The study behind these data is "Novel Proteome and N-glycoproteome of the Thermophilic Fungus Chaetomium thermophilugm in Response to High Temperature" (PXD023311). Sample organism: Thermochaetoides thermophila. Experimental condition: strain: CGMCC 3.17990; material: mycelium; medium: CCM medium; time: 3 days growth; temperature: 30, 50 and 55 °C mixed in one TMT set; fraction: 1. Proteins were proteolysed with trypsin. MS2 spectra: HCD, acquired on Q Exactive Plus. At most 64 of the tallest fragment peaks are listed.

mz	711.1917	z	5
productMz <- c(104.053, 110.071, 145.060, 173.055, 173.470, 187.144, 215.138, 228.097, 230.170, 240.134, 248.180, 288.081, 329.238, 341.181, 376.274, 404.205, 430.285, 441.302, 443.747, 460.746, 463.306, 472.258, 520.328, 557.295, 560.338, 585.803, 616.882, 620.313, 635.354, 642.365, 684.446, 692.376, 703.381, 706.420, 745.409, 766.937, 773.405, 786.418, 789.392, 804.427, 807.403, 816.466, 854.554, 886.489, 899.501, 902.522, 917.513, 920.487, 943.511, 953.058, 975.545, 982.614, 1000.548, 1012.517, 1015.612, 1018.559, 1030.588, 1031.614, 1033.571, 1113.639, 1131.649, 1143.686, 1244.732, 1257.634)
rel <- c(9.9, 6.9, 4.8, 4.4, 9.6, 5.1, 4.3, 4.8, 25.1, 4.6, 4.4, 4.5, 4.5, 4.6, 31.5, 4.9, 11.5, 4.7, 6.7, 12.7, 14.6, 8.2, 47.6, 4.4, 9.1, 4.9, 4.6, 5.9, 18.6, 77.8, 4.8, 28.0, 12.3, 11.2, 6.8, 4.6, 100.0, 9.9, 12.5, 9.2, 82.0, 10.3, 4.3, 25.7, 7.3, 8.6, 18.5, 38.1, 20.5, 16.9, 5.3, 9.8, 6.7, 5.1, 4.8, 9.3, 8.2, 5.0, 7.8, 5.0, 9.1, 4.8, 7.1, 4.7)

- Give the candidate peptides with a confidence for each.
  [TMT6plex]-VTPDMLGSTGSITITK[TMT6plex]EDTIILN[Deamidated]GDGSK[TMT6plex], probability 99%

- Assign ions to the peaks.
  376.274 y1 +K[TMT6plex] | 463.306 y2 +S | 520.328 y3 +G | 635.354 y4 +D | 692.376 y5 +G | 807.403 y6 +N[Deamidated] | 404.205 y6++ | 920.487 y7 +L | 460.746 y7++ | 1033.571 y8 +I | 975.545 y14++ | 329.238 b1 +[TMT6plex]-V | 430.285 b2 +T | 642.365 b4 +PD | 773.405 b5 +M | 886.489 b6 +L | 943.511 b7 +G | 789.392 y6-H2O | 1257.634 b11-H2O | 745.409 a5 | 145.060 int(GS) | 173.055 int(N[Deamidated]G) | 187.144 int(IT-CO) | 215.138 int(IT) | 288.081 int(N[Deamidated]GD) | 703.381 int(TK[TMT6plex]ED) | 104.053 M immonium | 230.170 cleaved tag

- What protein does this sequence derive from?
  Mitochondrial heat shock protein 60-like protein (CTHT_0006080, G0RYB3, Chaetomium thermophilum), residues 338 to 365.

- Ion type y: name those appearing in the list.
  y1, y2, y3, y4, y5, y6, y7, y8 and y14.